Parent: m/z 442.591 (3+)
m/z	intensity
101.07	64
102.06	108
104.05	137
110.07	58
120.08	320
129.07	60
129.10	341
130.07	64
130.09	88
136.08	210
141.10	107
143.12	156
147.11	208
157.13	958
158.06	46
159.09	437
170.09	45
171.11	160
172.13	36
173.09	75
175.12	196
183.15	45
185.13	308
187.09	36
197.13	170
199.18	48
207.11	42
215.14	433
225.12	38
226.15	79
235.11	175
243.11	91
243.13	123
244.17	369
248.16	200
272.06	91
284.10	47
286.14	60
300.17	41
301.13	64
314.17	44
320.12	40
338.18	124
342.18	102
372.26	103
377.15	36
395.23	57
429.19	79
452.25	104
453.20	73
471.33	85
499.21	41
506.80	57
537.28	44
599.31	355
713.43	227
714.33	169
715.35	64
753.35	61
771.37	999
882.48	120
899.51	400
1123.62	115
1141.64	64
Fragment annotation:
147.11 → y1 +K
244.17 → y2 +P
372.26 → y3 +K
471.33 → y4 +V
713.43 → y6 +NQ
899.51 → y7 +W
506.80 → y8²⁺ +I
1141.64 → y9 +E
185.13 → b2 +AL
314.17 → b3 +E
129.10 → y1-H2O
130.09 → y1-NH3
226.15 → y2-H2O
882.48 → y7-NH3
1123.62 → y9-H2O
157.13 → a2
342.18 → int. NQV
429.19 → int. WNQ
101.07 → immonium Q
102.06 → immonium E
159.09 → immonium W
Matches: {"ALEIWNQVKPK": 0.99}
Formula: C62H100N16O16
Backbone bonds with an ion: 8 of 10
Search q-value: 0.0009
Measured neutral mass: 1324.751 Da
Residues whose order the peaks leave open: A1-L2, N6-Q7

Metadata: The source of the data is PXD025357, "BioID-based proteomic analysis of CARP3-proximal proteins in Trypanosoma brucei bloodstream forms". The sample was taken from Trypanosoma brucei. Conditions of this sample: material: cells; time: bloodstream form. Peptides were generated by digestion with trypsin. The data come from Q Exactive. The software merged each recognised isotope cluster into one peak at charge 1.